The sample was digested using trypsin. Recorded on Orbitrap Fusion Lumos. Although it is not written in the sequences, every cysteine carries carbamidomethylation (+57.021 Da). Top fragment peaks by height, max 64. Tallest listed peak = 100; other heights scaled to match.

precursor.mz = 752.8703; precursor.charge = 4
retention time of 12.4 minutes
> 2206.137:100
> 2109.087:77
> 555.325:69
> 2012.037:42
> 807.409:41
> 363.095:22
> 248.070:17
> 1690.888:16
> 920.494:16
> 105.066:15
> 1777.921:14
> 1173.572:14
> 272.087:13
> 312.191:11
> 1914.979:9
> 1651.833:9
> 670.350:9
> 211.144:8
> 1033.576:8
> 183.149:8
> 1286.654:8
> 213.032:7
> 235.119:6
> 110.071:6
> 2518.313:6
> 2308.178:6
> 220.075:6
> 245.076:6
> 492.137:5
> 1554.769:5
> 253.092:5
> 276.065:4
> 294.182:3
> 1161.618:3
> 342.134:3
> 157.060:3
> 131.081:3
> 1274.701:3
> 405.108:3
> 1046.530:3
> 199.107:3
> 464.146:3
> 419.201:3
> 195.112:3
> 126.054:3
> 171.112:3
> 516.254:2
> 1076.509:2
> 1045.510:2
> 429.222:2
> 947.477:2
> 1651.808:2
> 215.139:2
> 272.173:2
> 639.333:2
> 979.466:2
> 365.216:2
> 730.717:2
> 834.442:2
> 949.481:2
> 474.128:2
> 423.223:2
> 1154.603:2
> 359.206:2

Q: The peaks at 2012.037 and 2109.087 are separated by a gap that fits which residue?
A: The spacing of 97.050 matches proline (P), whose residue mass is 97.053.

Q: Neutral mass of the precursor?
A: Taking the proton mass 1.00728 off the m/z and then multiplying by 4 gives 3007.452 Da.

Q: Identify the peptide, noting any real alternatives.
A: SCDEPLTPPPHSPTSMLQLIHDPVSPR (confidence 99%)

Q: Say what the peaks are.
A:
110.071	imm. H
171.112	internal TP-CO
183.149	internal PL-CO
195.112	internal PP
199.107	internal TP
211.144	internal PL
215.139	internal LT
220.075	a2
235.119	internal PH
245.076	internal DE
248.070	b2
253.092	internal HD
272.173	y2
276.065	internal CD
294.182	internal PLT-H2O
312.191	internal PLT
359.206	y3
363.095	b3
405.108	internal CDE
419.201	internal PPHS
429.222	internal PPPH
464.146	a4
474.128	b4-H2O
492.137	b4
516.254	internal PPPHS
555.325	y5
670.350	y6
807.409	y7
920.494	y8
949.481	y17-NH3^2+
1033.576	y9
1046.530	y19-NH3^2+
1690.888	y15
1777.921	y16
1914.979	y17
2012.037	y18
2109.087	y19
2206.137	y20

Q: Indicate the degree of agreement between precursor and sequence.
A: The error is -0.4 ppm relative to the theoretical m/z of 752.8706.

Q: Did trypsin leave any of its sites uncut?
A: Zero.